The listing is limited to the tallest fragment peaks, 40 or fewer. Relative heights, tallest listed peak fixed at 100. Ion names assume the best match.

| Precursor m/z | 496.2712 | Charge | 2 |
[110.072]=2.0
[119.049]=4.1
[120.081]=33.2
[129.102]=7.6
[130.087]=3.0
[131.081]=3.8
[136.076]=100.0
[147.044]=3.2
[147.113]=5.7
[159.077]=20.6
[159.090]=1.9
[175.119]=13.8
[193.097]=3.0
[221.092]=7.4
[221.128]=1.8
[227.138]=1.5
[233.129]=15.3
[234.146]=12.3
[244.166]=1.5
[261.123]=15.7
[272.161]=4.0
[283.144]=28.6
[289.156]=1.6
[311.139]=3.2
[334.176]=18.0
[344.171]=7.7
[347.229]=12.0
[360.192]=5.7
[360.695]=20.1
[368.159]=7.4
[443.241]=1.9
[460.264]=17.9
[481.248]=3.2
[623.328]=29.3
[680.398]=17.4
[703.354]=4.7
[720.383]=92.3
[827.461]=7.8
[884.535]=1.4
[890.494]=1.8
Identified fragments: imm. Y 136.08, y5 720.38, y4 623.33, b2 159.08, y5(2+) 360.70, y3 460.26, int(PY) 261.12, int(PY-CO) 233.13, y1 175.12, y2-NH3 344.17, int(PYV) 360.19, y5-NH3 703.35, b3 272.16, a2 131.08, y3-NH3 443.24, imm. W 159.09, y7 890.49, a3 244.17
Call: TGLPYVWR, very strong
Theoretical neutral mass: 990.5287 Da; Share of listed intensity explained: 66%; Backbone bonds with an ion: 6 of 7; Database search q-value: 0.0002; Residues the ladder does not order: V6-W7

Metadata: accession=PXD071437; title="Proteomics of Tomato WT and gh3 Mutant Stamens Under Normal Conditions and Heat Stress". The sample originates from Solanum lycopersicum. The sample: strain: Micro-Tom; material: stamens from 10 mm floral buds. The protein sample was treated with trypsin for digestion. For these measurements the instrument was Q Exactive.